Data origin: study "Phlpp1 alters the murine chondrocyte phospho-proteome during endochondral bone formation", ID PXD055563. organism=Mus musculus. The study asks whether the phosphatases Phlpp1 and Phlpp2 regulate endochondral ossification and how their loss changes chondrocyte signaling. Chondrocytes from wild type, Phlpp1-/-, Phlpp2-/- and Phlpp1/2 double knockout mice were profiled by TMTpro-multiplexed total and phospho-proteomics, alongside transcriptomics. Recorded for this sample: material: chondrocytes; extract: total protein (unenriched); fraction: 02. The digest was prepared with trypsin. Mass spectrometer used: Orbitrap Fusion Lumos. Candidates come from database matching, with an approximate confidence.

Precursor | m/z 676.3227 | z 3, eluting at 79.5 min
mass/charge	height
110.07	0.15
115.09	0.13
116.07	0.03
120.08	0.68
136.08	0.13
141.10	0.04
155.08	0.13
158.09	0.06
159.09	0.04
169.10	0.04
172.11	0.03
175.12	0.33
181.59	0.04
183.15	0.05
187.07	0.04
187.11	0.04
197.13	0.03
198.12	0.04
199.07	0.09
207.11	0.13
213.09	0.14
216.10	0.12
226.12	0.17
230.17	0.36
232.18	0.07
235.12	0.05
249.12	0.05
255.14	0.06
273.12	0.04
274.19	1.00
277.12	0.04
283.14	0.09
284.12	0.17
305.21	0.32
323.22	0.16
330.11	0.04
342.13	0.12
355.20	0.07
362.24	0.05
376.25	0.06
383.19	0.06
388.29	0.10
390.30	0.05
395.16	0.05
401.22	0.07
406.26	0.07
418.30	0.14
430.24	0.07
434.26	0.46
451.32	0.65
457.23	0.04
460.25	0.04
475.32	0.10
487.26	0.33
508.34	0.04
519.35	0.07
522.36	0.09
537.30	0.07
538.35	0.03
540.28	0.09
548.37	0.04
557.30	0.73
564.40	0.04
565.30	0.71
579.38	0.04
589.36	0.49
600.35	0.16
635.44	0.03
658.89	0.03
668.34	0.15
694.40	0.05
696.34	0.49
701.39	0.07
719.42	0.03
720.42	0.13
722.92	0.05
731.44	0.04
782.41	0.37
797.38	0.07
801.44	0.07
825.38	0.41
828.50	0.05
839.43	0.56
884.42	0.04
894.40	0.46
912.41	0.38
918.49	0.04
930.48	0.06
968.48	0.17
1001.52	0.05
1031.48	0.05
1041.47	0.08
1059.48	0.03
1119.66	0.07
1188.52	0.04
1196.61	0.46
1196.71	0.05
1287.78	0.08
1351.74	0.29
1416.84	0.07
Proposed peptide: (+304.21)-EMMESFEGPQPADVR
Probability correct: 99%
Chemical formula: C80[13C]7H136N20[15N]2O29S2
Calculated monoisotopic mass: 2025.9461 Da
Precursor mass error: +0.1 ppm
Explained intensity: 57%
Bonds covered: 12 of 14
Source protein: RNA-binding protein 5 (Rbm5, Q91YE7)
Protein's organism: Mus musculus
Precursor neutral mass: 2025.946 Da
Fragment annotation: F immonium (120.08) | internal PA-28 (141.10) | internal GP (155.08) | y1-17 (158.09) | internal PA (169.10) | y1 (175.12) | internal EG (187.07) | internal PQ-28 (198.12) | internal PQ (226.12) | internal FE-28 (249.12) | y2 (274.19) | internal FE (277.12) | internal GPQ (283.14) | internal EGP (284.12) | tag ion (305.21) | internal PADV (383.19) | a1 (406.26) | b1 (434.26) | y4 (460.25) | a2 (537.30) | y5-17 (540.28) | y5 (557.30) | b2 (565.30) | a3 (668.34) | b3 (696.34) | y7 (782.41) | a4 (797.38) | b4 (825.38) | y8 (839.43) | a5 (884.42) | b5-18 (894.40) | b5 (912.41) | y9 (968.48) | a6 (1031.48) | b6-18 (1041.47) | b6 (1059.48) | b7 (1188.52)